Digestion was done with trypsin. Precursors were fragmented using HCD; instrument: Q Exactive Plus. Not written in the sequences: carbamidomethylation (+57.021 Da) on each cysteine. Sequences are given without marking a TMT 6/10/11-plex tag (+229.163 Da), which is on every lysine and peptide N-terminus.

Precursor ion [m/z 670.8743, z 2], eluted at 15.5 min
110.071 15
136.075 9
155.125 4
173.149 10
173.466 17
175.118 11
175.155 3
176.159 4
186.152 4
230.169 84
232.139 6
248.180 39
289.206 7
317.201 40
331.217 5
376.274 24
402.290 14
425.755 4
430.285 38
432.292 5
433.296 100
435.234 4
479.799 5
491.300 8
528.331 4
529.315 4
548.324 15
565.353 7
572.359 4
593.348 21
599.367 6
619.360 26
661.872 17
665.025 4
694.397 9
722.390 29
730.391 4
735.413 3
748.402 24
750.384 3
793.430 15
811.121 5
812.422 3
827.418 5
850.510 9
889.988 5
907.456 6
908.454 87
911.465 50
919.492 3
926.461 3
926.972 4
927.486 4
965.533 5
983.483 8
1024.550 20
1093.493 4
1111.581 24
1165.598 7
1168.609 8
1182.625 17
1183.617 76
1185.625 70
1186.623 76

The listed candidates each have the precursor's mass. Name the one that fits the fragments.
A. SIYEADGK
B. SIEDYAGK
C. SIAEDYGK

A; SIYEADGK. The b and y ion matches total 13 for A, 7 for B and 7 for C.

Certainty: 99%
Assigned peaks: y1 +K at 376.274, y2 +G at 433.296, y3 +D at 548.324, y4 +A at 619.360, y5 +E at 748.402, y6 +Y at 911.465, y7 +I at 1024.550, b1 +S at 317.201, b2 +I at 430.285, b3 +Y at 593.348, b4 +E at 722.390, b5 +A at 793.430, b6 +D at 908.454, y5-18 at 730.391, a1 at 289.206, a2 at 402.290, a3 at 565.353, a4 at 694.397, parent-18(2+) at 661.872, imm(Y) at 136.075, tag ion at 230.169